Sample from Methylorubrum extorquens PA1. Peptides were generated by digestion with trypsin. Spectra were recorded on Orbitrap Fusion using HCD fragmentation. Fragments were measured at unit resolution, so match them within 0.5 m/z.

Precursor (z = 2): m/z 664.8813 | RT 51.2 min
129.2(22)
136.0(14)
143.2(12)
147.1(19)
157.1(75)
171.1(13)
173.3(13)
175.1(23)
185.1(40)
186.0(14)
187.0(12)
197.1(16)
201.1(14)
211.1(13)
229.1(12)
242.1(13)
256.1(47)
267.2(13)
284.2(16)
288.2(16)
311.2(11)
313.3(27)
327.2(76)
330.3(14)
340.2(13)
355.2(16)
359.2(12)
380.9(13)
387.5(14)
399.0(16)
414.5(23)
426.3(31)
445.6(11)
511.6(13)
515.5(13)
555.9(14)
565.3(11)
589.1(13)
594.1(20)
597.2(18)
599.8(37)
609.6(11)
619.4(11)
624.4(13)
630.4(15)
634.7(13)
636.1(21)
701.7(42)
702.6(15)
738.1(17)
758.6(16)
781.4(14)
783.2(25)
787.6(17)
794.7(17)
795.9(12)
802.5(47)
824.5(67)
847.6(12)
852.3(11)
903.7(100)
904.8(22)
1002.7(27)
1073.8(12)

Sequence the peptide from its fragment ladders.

Since the precursor at m/z 664.8813 has charge 2+, its neutral mass is 1327.748 Da.

y series, read from the C-terminus, starting from water plus a proton (19.018):
y1 175.1: +156.1 = R
y2 288.2: +113.1 = L/I
y3 387.5: +99.3 = V
y4 515.5: +128.0 = K/Q
y? 701.7: +186.2 = a mass that would fit W, or A + D, or E + G, or S + V
y? 802.5: +100.8 = T
y? 903.7: +101.2 = T
y? 1002.7: +99.0 = V
y? 1073.8: +71.1 = A
Whole peptide (MH+) minus the last y ion: 255.0 = a mass that would fit R + V

b series, N-terminal end first, starting from the mass of a proton (1.007):
b2 185.1: +184.1 = a mass that would fit A + L/I, or P + S
b3 256.1: +71.0 = A
b4 327.2: +71.1 = A
b5 426.3: +99.1 = V

What the steps support is [gap 184.1]AAVTT[gap 186.2](K/Q)VLR; they leave the rest open. Each L may be isoleucine.

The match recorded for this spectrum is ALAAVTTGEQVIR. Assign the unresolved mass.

AL weighs 184.121, for the gap of 184.1.
GE weighs 186.064, for the gap of 186.2.
Calculated mass 1327.746 Da; observed 1327.748 Da.

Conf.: high, 99%
Peak labels: {"a2 or y1-H2O": 157.1, "y1": 175.1, "b2": 185.1, "b3": 256.1, "y2": 288.2, "b4": 327.2, "y3": 387.5, "b5": 426.3, "y4": 515.5, "y6": 701.7, "y6 iso1": 702.6, "y7": 802.5, "y8": 903.7, "y8 iso1": 904.8, "y9": 1002.7, "y10": 1073.8}